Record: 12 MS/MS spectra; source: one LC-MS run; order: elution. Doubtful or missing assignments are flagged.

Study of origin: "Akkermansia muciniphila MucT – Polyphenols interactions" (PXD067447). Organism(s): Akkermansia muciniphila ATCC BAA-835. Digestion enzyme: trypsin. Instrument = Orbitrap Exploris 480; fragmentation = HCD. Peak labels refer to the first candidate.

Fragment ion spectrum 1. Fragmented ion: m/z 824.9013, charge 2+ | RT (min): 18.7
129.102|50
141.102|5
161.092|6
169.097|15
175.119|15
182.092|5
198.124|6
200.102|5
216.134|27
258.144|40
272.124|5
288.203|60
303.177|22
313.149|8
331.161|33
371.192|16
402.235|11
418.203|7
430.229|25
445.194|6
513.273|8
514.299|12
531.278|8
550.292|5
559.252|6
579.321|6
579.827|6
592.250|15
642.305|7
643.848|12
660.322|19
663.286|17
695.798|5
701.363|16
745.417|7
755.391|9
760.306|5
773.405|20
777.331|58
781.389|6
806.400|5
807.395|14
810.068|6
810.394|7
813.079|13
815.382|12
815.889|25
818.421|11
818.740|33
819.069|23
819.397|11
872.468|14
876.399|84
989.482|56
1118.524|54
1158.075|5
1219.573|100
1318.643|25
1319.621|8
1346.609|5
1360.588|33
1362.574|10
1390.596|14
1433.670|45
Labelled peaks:
* 175.119 = y(1)
* 303.177 = y(3)
* 418.203 = y(4)
* 592.250 = y(5)
* 663.286 = y(6)
* 777.331 = y(7)
* 876.399 = y(8)
* 989.482 = y(9)
* 1118.524 = y(10)
* 1219.573 = y(11)
* 1318.643 = y(12)
* 1433.670 = y(13)
* 781.389 = y(14) 2+
* 216.134 = b(2)
* 331.161 = b(3)
* 430.229 = b(4)
* 531.278 = b(5)
* 660.322 = b(6)
* 773.405 = b(7)
* 872.468 = b(8)
* 760.306 = y(7)-NH3
* 198.124 = b(2)-H2O
* 313.149 = b(3)-H2O
* 642.305 = b(6)-H2O
* 755.391 = b(7)-H2O
* 402.235 = a(4)
* 815.889 = precursor-H2O 2+
* 445.194 = internal DVTE
Sequence: SKDVTEIVNAC(pam)DAGR
Assignment confidence: 0.75

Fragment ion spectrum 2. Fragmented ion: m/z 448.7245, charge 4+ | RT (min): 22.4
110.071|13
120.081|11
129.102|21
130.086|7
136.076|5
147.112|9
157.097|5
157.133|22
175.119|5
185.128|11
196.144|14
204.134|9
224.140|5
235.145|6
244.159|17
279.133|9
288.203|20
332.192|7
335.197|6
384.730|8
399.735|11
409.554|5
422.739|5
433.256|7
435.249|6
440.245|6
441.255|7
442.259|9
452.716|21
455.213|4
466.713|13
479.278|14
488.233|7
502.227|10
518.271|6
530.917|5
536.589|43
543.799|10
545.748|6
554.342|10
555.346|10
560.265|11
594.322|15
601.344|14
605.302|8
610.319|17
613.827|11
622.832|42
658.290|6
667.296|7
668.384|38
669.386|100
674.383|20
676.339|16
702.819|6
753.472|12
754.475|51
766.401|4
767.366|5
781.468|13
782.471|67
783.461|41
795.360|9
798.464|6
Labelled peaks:
* 147.112 = y(1)
* 204.134 = y(2)
* 332.192 = y(4)
* 518.271 = y(5)
* 605.302 = y(6)
* 676.339 = y(7)
* 536.589 = y(14) 3+
* 560.265 = y(15) 3+
* 185.128 = b(2)
* 129.102 = y(1)-H2O
* 130.086 = y(1)-NH3
* 157.133 = a(2)
* 110.071 = imm H
* 120.081 = imm F
* 136.076 = imm Y
Sequence: IAPGRYC(pam)FHASWGAGK
Assignment confidence: 0.65

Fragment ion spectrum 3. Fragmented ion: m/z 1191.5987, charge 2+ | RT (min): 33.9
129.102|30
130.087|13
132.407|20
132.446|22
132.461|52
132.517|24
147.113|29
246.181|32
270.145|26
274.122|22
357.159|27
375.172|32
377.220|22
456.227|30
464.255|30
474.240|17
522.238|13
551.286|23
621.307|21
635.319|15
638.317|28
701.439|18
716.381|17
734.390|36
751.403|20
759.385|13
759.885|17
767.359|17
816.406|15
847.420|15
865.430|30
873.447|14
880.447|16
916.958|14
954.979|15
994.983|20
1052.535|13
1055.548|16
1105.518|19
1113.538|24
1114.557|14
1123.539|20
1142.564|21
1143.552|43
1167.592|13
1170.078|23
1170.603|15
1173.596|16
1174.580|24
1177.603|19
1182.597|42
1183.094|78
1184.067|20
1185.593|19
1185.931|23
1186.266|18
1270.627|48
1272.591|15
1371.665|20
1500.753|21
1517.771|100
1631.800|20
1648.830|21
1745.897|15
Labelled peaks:
* 147.113 = y(1)
* 246.181 = y(2)
* 377.220 = y(3)
* 464.255 = y(4)
* 551.286 = y(5)
* 638.317 = y(6)
* 751.403 = y(7)
* 880.447 = y(8)
* 1052.535 = y(10)
* 1517.771 = y(14)
* 759.385 = y(14) 2+
* 1648.830 = y(15)
* 954.979 = y(17) 2+
* 274.122 = b(2)
* 375.172 = b(3)
* 474.240 = b(4)
* 621.307 = b(5)
* 734.390 = b(6)
* 865.430 = b(7)
* 1631.800 = b(14)
* 816.406 = b(14) 2+
* 129.102 = y(1)-H2O
* 130.087 = y(1)-NH3
* 1500.753 = y(14)-NH3
* 357.159 = b(3)-H2O
* 456.227 = b(4)-H2O
* 716.381 = b(6)-H2O
* 847.420 = b(7)-H2O
* 994.983 = b(18)-NH3 2+
* 1182.597 = precursor-H2O 2+
* 1183.094 = precursor-NH3 2+
* 522.238 = internal C(pam)TVF
* 759.885 = y(14) 2+ isotope
Sequence: VC(pam)TVFLMPPRDTAELSSSMVK
Assignment confidence: 0.75

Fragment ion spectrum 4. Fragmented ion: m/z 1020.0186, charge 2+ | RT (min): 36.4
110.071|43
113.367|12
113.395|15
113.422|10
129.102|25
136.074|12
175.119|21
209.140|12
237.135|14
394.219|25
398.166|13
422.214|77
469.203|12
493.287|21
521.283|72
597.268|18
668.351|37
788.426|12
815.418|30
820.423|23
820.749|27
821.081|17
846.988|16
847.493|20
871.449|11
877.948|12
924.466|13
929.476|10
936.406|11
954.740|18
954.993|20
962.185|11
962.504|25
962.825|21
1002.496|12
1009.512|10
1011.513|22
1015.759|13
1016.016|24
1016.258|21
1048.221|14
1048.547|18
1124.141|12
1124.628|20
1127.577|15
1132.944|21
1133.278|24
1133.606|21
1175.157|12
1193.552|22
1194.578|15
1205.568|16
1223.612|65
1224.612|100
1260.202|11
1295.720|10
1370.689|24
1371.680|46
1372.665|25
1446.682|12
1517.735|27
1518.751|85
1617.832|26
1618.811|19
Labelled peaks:
* 175.119 = y(1)
* 924.466 = y(8)
* 1223.612 = y(11)
* 1370.689 = y(12)
* 1517.735 = y(13)
* 422.214 = b(4)
* 521.283 = b(5)
* 668.351 = b(6)
* 815.418 = b(7)
* 1194.578 = b(11)-NH3
* 394.219 = a(4)
* 493.287 = a(5)
* 110.071 = imm H
* 136.074 = imm Y
* 1224.612 = y(11) isotope
* 1518.751 = y(13) isotope
Sequence: ANVHVFFPTTPMLSAYSR at M+1
Assignment confidence: 0.90
Calculated mass: 2037.0142 Da
Protein: Molecular chaperone (Amuc_1789, B2UMQ1)

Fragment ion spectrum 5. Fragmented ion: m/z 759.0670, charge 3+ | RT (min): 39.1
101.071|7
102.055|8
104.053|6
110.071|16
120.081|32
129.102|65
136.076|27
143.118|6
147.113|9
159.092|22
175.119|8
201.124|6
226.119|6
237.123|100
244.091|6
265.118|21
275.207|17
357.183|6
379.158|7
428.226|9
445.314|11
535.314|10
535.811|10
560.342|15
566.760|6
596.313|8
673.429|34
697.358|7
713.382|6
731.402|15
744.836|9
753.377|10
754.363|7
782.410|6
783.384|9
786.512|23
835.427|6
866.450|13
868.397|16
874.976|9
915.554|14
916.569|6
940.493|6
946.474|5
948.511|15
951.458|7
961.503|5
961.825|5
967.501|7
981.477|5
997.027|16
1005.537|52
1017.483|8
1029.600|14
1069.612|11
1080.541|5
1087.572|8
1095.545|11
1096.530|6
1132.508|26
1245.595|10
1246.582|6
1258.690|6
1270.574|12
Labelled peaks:
* 147.113 = y(1)
* 275.207 = y(2)
* 445.314 = y(4)
* 560.342 = y(5)
* 673.429 = y(6)
* 786.512 = y(7)
* 915.554 = y(8)
* 1029.600 = y(9)
* 874.976 = y(15) 2+
* 948.511 = y(16) 2+
* 1005.537 = y(17) 2+
* 265.118 = b(2)
* 379.158 = b(3)
* 783.384 = b(6)
* 1017.483 = b(8)
* 1132.508 = b(9)
* 566.760 = b(9) 2+
* 1245.595 = b(10)
* 744.836 = b(12) 2+
* 129.102 = y(1)-H2O
* 997.027 = y(17)-NH3 2+
* 237.123 = a(2)
* 244.091 = internal NE
* 102.055 = imm E
* 120.081 = imm F
* 136.076 = imm Y
Sequence: TYNFTRYADLNELLDAVKK at M+1
Assignment confidence: 0.99
Calculated mass: 2273.1692 Da
Protein: Alcohol dehydrogenase zinc-binding domain protein (Amuc_2116, B2UPP7)

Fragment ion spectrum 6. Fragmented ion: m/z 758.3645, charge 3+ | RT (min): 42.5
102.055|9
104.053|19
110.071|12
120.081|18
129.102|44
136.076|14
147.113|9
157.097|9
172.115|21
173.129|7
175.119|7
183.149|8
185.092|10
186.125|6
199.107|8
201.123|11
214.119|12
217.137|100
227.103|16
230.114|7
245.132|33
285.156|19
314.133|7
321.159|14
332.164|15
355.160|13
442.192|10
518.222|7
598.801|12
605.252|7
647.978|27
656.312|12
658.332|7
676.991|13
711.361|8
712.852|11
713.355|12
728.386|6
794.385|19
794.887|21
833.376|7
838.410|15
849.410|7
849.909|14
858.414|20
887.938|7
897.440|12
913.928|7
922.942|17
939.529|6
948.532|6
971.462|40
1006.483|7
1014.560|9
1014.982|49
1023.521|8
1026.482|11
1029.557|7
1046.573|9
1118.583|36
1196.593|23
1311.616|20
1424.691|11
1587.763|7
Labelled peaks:
* 147.113 = y(1)
* 321.159 = y(2)
* 711.361 = y(5)
* 897.440 = y(6)
* 1026.482 = y(7)
* 1196.593 = y(9)
* 598.801 = y(9) 2+
* 1311.616 = y(10)
* 656.312 = y(10) 2+
* 1424.691 = y(11)
* 712.852 = y(11) 2+
* 1587.763 = y(12)
* 794.385 = y(12) 2+
* 858.414 = y(13) 2+
* 922.942 = y(14) 2+
* 971.462 = y(15) 2+
* 647.978 = y(15) 3+
* 1014.982 = y(16) 2+
* 676.991 = y(16) 3+
* 245.132 = b(2)
* 332.164 = b(3)
* 129.102 = y(1)-H2O
* 849.410 = y(13)-H2O 2+
* 849.909 = y(13)-NH3 2+
* 913.928 = y(14)-H2O 2+
* 217.137 = a(2)
* 157.097 = internal SP-CO
* 173.129 = internal IS-CO
* 185.092 = internal SP
* 199.107 = internal PE-CO
* 201.123 = internal IS
* 227.103 = internal PE
* 314.133 = internal SPE
* 355.160 = internal PEQ
* 442.192 = internal SPEQ
* 518.222 = internal PEQY
* 102.055 = imm E
* 104.053 = imm M
* 136.076 = imm Y
* 713.355 = y(11) 2+ isotope
* 794.887 = y(12) 2+ isotope
Sequence: MISPEQYIDGLEWRYAC(pam)K
Assignment confidence: 0.75

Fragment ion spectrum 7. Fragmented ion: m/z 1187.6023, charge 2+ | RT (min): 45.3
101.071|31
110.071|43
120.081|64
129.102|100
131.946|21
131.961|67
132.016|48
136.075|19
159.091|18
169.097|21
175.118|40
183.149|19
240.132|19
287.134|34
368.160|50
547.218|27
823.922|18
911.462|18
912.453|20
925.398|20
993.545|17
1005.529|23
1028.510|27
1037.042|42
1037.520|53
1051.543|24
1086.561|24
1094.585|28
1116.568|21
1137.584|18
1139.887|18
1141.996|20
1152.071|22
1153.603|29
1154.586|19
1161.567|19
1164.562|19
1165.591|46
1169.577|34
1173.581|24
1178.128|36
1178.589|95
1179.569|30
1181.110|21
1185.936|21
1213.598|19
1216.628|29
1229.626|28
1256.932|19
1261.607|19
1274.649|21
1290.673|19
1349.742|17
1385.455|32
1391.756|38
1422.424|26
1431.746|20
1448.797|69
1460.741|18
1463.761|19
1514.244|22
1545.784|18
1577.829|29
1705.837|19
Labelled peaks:
* 1094.585 = y(9)
* 1391.756 = y(12)
* 1448.797 = y(13)
* 1577.829 = y(14)
* 368.160 = b(3)
* 925.398 = b(7)
* 129.102 = y(1)-H2O
* 1431.746 = y(13)-NH3
* 1261.607 = b(11)-H2O
* 1178.589 = precursor-NH3 2+
* 120.081 = imm F
* 136.075 = imm Y
* 159.091 = imm W
Sequence: YGFLEWEGPTVEATELYLKK at M+1
Assignment confidence: 0.60

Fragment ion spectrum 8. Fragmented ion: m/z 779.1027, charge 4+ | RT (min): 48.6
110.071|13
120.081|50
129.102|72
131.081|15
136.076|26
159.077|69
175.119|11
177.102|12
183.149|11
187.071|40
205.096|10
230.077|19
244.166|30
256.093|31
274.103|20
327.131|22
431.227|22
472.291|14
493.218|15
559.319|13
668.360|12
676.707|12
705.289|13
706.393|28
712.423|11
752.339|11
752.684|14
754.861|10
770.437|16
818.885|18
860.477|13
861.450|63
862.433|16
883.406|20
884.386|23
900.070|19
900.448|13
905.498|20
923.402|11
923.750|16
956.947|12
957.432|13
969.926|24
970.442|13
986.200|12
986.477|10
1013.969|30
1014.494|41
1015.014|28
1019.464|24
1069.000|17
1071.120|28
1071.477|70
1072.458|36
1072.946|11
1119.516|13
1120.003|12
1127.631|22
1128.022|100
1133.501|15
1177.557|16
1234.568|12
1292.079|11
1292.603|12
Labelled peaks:
* 175.119 = y(1)
* 493.218 = y(4)
* 705.289 = y(6)
* 754.861 = y(12) 2+
* 818.885 = y(13) 2+
* 883.406 = y(14) 2+
* 956.947 = y(15) 2+
* 1013.969 = y(16) 2+
* 1071.477 = y(17) 2+
* 1128.022 = y(18) 2+
* 752.339 = y(18) 3+
* 1177.557 = y(19) 2+
* 1234.568 = y(20) 2+
* 1292.079 = y(21) 2+
* 187.071 = b(2)
* 274.103 = b(3)
* 1119.516 = y(18)-NH3 2+
* 256.093 = b(3)-H2O
* 327.131 = b(4)-H2O
* 159.077 = a(2)
* 230.077 = internal ND
* 110.071 = imm H
* 120.081 = imm F
* 136.076 = imm Y
Sequence: DASAANDNVIDNFEQIFRHYSPDTNCR at M+1
Assignment confidence: 0.95
Calculated mass: 3111.3741 Da
Protein: site-specific DNA-methyltransferase (adenine-specific) (Amuc_1521, B2ULF5)

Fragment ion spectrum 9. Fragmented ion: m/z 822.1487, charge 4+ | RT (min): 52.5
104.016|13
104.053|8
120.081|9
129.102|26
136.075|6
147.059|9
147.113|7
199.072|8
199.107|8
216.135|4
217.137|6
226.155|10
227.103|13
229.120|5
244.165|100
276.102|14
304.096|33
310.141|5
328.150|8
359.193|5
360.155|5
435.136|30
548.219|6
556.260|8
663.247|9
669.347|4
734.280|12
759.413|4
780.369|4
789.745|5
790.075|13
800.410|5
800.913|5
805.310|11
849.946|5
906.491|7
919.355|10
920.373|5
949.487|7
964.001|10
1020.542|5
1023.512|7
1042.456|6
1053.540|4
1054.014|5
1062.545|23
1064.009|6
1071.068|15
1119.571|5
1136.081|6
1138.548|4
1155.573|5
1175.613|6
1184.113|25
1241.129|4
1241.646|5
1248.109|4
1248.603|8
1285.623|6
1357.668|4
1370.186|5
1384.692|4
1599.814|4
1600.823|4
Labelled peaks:
* 147.113 = y(1)
* 244.165 = y(2)
* 359.193 = y(3)
* 1023.512 = y(8)
* 1138.548 = y(9)
* 1285.623 = y(10)
* 1384.692 = y(11)
* 1599.814 = y(13)
* 800.410 = y(13) 2+
* 849.946 = y(14) 2+
* 906.491 = y(15) 2+
* 964.001 = y(16) 2+
* 1020.542 = y(17) 2+
* 1071.068 = y(18) 2+
* 1184.113 = y(20) 2+
* 789.745 = y(20) 3+
* 1241.129 = y(21) 2+
* 304.096 = b(2)
* 435.136 = b(3)
* 548.219 = b(4)
* 663.247 = b(5)
* 734.280 = b(6)
* 805.310 = b(7)
* 919.355 = b(8)
* 129.102 = y(1)-H2O
* 226.155 = y(2)-H2O
* 1062.545 = y(18)-NH3 2+
* 1175.613 = y(20)-NH3 2+
* 147.059 = a(1)
* 276.102 = a(2)
* 199.107 = internal PE-CO
* 216.135 = internal SK
* 227.103 = internal PE
* 229.120 = internal LD
* 310.141 = internal PET-H2O
* 328.150 = internal PET
* 556.260 = internal PETID
* 669.347 = internal PETIDL
* 104.053 = imm M
* 120.081 = imm F
* 136.075 = imm Y
* 790.075 = y(20) 3+ isotope
* 800.913 = y(13) 2+ isotope
* 1600.823 = y(13) isotope
Sequence: C(pam)EMLDAANPETIDLVSKVFDEYMLKDPK
Assignment confidence: 0.75

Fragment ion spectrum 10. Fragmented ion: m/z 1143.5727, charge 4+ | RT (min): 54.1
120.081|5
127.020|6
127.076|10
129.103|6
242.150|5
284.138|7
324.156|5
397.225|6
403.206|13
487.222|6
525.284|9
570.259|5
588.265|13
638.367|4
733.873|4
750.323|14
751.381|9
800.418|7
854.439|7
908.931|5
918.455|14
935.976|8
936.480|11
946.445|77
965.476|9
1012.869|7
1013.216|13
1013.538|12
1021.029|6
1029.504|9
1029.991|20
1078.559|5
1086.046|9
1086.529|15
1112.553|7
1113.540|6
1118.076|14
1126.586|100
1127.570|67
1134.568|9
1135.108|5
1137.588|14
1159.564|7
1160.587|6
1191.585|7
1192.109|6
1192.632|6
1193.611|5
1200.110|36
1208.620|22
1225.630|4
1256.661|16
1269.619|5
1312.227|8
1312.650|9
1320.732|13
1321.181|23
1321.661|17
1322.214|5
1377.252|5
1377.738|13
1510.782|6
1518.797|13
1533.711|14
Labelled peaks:
* 403.206 = y(4)
* 1127.570 = y(10)
* 733.873 = y(13) 2+
* 854.439 = y(16) 2+
* 935.976 = y(17) 2+
* 1021.029 = y(19) 2+
* 1126.586 = y(21) 2+
* 751.381 = y(21) 3+
* 1200.110 = y(22) 2+
* 800.418 = y(22) 3+
* 1256.661 = y(23) 2+
* 1518.797 = y(27) 2+
* 1012.869 = y(27) 3+
* 1208.620 = y(32) 3+
* 750.323 = b(6)
* 946.445 = b(8)
* 1533.711 = b(13)
* 908.931 = b(15) 2+
* 965.476 = b(16) 2+
* 1029.504 = b(17) 2+
* 1086.046 = b(18) 2+
* 1159.564 = b(19) 2+
* 1118.076 = y(21)-NH3 2+
* 1191.585 = y(22)-NH3 2+
* 918.455 = a(8)
* 242.150 = internal LQ
* 324.156 = internal PPE
* 397.225 = internal PWL
* 487.222 = internal PPEY
* 525.284 = internal PWLQ
* 588.265 = internal PPEYT
* 638.367 = internal PWLQL
* 120.081 = imm F
* 936.480 = y(17) 2+ isotope
Sequence: RMDFEAPVPPEYTPWLQLFPNGLYGAIPELRPVQEDGGRN at M+2
Assignment confidence: 0.65
Runners-up: RMDFEAPVPPEYTPWLQ(deam)LFPNGLYGAIPELRPVQEDGGRN at M+1 (confidence 0.20)
The extra dalton could be deamidation or an isotope peak.
Protein: Pseudouridine synthase (Amuc_0008, B2UL66)

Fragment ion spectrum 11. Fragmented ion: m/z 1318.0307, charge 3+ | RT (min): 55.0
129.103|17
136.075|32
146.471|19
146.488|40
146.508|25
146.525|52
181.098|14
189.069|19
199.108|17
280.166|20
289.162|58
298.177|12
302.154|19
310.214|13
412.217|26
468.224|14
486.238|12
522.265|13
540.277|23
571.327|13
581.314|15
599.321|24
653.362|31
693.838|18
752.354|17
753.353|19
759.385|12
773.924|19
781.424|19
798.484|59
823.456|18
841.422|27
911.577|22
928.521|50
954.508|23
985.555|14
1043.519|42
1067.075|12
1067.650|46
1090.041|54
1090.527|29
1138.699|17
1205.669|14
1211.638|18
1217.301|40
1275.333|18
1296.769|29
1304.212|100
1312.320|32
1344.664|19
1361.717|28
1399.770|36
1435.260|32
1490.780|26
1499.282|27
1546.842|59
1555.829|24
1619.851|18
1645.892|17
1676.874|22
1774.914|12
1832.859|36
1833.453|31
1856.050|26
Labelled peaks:
* 798.484 = y(7)
* 911.577 = y(8)
* 1067.650 = y(10)
* 1138.699 = y(11)
* 1296.769 = y(13)
* 1399.770 = y(14)
* 1546.842 = y(15)
* 773.924 = y(15) 2+
* 1645.892 = y(16)
* 823.456 = y(16) 2+
* 1856.050 = y(18)
* 928.521 = y(18) 2+
* 985.555 = y(19) 2+
* 1067.075 = y(20) 2+
* 1304.212 = y(24) 2+
* 1361.717 = y(25) 2+
* 1435.260 = y(26) 2+
* 1499.282 = y(27) 2+
* 1555.829 = y(28) 2+
* 1619.851 = y(30) 2+
* 1676.874 = y(31) 2+
* 1217.301 = y(34) 3+
* 189.069 = b(2)
* 302.154 = b(3)
* 599.321 = b(6)
* 841.422 = b(9)
* 954.508 = b(10)
* 1344.664 = b(13)
* 129.103 = y(1)-H2O
* 1490.780 = y(27)-NH3 2+
* 581.314 = b(6)-H2O
* 753.353 = b(8)-NH3
* 1211.638 = b(12)-H2O
* 571.327 = a(6)
* 181.098 = internal PT-H2O
* 199.108 = internal PT
* 280.166 = internal PTV-H2O
* 298.177 = internal PTV
* 310.214 = internal PLV
* 412.217 = internal PTVN
* 540.277 = internal PTVNGA
* 136.075 = imm Y
Sequence: MGIPTVNGAIQFDPTYIYNPLVFCGTAGVIPRGDILK at M+1
Assignment confidence: 0.99
Calculated mass: 3950.0474 Da
Protein: Phosphoribosylformylglycinamidine synthase subunit PurL (purL, B2UP02)

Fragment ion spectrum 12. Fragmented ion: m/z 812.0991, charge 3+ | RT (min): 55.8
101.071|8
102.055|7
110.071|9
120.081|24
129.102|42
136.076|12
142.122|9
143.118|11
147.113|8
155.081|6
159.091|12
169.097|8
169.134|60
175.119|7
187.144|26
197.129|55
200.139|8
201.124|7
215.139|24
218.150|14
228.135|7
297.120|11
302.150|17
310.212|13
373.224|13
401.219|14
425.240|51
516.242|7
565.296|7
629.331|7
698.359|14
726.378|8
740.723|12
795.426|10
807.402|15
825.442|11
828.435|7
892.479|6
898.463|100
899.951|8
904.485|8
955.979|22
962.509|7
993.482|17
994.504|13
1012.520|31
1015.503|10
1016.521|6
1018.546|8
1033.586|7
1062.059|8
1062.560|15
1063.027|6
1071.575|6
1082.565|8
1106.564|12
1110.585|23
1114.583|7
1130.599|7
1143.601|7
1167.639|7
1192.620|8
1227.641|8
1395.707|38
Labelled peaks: -
Sequence: none found